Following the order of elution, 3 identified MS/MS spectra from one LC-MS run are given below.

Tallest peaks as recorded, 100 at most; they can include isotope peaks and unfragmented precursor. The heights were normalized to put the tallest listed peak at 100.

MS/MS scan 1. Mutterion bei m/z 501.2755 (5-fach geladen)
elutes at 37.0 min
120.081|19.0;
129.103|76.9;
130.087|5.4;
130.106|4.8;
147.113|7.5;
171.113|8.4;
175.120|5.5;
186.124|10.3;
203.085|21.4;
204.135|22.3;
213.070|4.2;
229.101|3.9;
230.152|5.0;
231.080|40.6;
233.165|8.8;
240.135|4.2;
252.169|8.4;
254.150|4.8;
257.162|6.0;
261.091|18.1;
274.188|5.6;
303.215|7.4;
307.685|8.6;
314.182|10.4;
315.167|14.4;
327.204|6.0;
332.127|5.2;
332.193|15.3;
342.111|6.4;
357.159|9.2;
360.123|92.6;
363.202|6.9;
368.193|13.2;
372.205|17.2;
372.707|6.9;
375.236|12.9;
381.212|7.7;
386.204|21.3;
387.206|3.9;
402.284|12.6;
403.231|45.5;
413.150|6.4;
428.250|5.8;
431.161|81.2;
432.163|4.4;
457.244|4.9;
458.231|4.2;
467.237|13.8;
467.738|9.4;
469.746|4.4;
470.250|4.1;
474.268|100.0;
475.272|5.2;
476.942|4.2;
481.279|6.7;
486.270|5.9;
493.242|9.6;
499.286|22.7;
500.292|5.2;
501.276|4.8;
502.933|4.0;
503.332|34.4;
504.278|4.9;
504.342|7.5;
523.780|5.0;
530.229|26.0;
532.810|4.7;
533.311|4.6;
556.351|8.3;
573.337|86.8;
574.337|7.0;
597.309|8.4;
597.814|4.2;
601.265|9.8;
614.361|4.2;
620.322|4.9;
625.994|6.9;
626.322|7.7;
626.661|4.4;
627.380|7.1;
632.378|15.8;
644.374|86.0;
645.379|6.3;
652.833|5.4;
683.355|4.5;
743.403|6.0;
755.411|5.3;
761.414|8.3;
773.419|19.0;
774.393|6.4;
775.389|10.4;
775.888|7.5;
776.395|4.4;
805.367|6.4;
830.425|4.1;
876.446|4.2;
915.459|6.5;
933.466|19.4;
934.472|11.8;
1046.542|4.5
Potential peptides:
1. DKNLKPIKPM(+15.99)QFLGDEETVRK: 99%
Calculated monoisotopic mass: 2501.3312 Da
Precursor neutral mass: 2501.341 Da
Peak labels:
- 147.113: y1
- 303.215: y2
- 402.284: y3
- 503.332: y4
- 252.169: y4(2+)
- 632.378: y5
- 761.414: y6
- 381.212: y6(2+)
- 876.446: y7
- 933.466: y8
- 467.237: y8(2+)
- 1046.542: y9
- 523.780: y9(2+)
- 597.309: y10(2+)
- 486.270: b12(3+)
- 129.103: y1-H2O
- 130.087: y1-NH3
- 614.361: y5-H2O
- 307.685: y5-H2O(2+)
- 743.403: y6-H2O
- 372.205: y6-H2O(2+)
- 915.459: y8-H2O
- 458.231: y8-H2O(2+)
- 652.833: y11-NH3(2+)
- 501.276: p(5+)
- 120.081: immonium F
- 130.106: y1-H2O M+1
- 372.707: y6-H2O(2+) M+1
- 467.738: y8(2+) M+1
- 597.814: y10(2+) M+1
- 934.472: y8 M+1

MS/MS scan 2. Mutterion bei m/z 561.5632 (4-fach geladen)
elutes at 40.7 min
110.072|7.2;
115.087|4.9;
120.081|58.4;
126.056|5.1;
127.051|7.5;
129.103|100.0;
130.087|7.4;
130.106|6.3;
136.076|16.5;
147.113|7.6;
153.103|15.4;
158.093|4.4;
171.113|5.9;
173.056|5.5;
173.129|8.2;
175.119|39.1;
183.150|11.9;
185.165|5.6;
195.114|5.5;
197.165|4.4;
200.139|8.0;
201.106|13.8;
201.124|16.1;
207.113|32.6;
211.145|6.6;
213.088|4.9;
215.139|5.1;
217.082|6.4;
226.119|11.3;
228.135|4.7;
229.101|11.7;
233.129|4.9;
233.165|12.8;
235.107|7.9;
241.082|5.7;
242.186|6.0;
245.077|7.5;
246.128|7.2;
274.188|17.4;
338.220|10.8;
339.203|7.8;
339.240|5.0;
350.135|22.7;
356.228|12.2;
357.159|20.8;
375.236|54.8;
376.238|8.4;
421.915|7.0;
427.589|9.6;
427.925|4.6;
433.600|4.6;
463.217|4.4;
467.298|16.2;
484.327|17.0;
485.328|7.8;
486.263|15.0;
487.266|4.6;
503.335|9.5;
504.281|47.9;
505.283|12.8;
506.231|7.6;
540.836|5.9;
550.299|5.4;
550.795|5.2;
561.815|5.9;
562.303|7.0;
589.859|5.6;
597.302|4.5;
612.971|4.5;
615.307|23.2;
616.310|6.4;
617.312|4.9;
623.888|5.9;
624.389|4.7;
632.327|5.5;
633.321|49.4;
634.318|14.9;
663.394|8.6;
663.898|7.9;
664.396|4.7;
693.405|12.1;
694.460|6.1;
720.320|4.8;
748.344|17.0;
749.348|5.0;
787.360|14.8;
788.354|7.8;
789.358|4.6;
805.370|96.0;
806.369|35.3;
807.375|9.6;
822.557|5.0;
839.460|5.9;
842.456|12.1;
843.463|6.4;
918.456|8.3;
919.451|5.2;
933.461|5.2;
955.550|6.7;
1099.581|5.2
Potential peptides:
1. KNLKPIKPMQFLGDEETVR: 99%
Calculated monoisotopic mass: 2242.2144 Da
Precursor neutral mass: 2242.224 Da
Peak labels:
- 175.119: y1
- 274.188: y2
- 375.236: y3
- 504.281: y4
- 633.321: y5
- 748.344: y6
- 805.370: y7
- 918.456: y8
- 356.228: b3
- 484.327: b4
- 694.460: b6
- 822.557: b7
- 589.859: b10(2+)
- 663.394: b11(2+)
- 158.093: y1-NH3
- 486.263: y4-H2O
- 615.307: y5-H2O
- 787.360: y7-H2O
- 226.119: b2-NH3
- 338.220: b3-H2O
- 339.203: b3-NH3
- 467.298: b4-NH3
- 171.113: internal LG
- 173.056: internal GD
- 173.129: internal TV-CO
- 183.150: internal PI-CO
- 200.139: internal NL-CO
- 201.106: internal PM-CO
- 201.124: internal TV
- 211.145: internal PI
- 217.082: internal DE-CO
- 228.135: internal NL
- 229.101: internal PM
- 242.186: internal LK
- 245.077: internal DE
- 339.240: internal LKP
- 357.159: internal PMQ
- 617.312: internal PMQFL
- 120.081: immonium F
- 376.238: y3 M+1
- 485.328: b4 M+1
- 487.266: y4-H2O M+1
- 505.283: y4 M+1
- 616.310: y5-H2O M+1
- 663.898: b11(2+) M+1
- 664.396: b11(2+) M+2
- 749.348: y6 M+1
- 806.369: y7 M+1
- 807.375: y7 M+2
- 919.451: y8 M+1

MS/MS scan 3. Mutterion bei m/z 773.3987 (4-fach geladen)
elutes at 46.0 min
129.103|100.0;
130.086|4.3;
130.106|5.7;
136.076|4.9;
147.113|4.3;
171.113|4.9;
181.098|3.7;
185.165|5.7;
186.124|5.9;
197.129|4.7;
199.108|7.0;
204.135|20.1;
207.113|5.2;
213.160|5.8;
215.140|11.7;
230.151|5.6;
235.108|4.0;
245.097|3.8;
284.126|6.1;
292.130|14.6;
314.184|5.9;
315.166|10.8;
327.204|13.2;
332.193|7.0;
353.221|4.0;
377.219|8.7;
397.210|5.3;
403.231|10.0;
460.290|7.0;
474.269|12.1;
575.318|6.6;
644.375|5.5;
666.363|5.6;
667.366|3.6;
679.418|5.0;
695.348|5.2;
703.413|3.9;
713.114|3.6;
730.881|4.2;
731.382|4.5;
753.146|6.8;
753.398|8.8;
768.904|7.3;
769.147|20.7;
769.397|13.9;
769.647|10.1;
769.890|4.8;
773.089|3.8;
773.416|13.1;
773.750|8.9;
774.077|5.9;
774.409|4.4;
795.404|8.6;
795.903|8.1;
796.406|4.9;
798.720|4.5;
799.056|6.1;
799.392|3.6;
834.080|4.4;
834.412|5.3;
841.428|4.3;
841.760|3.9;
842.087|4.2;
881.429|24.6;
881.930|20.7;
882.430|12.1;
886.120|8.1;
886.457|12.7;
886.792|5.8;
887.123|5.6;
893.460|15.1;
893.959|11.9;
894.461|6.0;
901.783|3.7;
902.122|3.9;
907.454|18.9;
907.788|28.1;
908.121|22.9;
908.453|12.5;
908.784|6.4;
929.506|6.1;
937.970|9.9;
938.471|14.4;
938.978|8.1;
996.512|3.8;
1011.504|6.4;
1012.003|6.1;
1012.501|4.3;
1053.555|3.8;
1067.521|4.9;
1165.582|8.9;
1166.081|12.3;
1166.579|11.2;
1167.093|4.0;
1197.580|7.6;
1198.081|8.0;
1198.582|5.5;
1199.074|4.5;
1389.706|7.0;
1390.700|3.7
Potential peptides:
1. ELKPTKPM(+15.99)QFLGDEETVRKAMEAVAAQG: 90%
Calculated monoisotopic mass: 3089.5526 Da
Precursor neutral mass: 3089.566 Da
Peak labels:
- 666.363: y13(2+)
- 730.881: y14(2+)
- 795.404: y15(2+)
- 881.429: y17(2+)
- 937.970: y18(2+)
- 1011.504: y19(2+)
- 1197.580: y22(2+)
- 798.720: y22(3+)
- 841.428: y23(3+)
- 907.454: y25(3+)
- 1165.582: y22-CH4SO(2+)
- 353.221: b3-H2O
- 679.418: b6-H2O
- 215.140: a2
- 769.147: p-NH3(4+)
- 327.204: internal KPT
- 731.382: y14(2+) M+1
- 769.397: p-NH3(4+) M+1
- 769.647: p-NH3(4+) M+2
- 795.903: y15(2+) M+1
- 796.406: y15(2+) M+2
- 799.056: y22(3+) M+1
- 799.392: y22(3+) M+2
- 841.760: y23(3+) M+1
- 842.087: y23(3+) M+2
- 881.930: y17(2+) M+1
- 882.430: y17(2+) M+2
- 907.788: y25(3+) M+1
- 908.121: y25(3+) M+2
- 908.453: y25(3+) M+3
- 938.471: y18(2+) M+1
- 938.978: y18(2+) M+2
- 1012.003: y19(2+) M+1
- 1012.501: y19(2+) M+2
- 1166.081: y22-CH4SO(2+) M+1
- 1166.579: y22-CH4SO(2+) M+2
- 1198.081: y22(2+) M+1
- 1198.582: y22(2+) M+2
- 1199.074: y22(2+) M+3

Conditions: The biological material was derived from Homo sapiens. Ion dissociation was performed by HCD.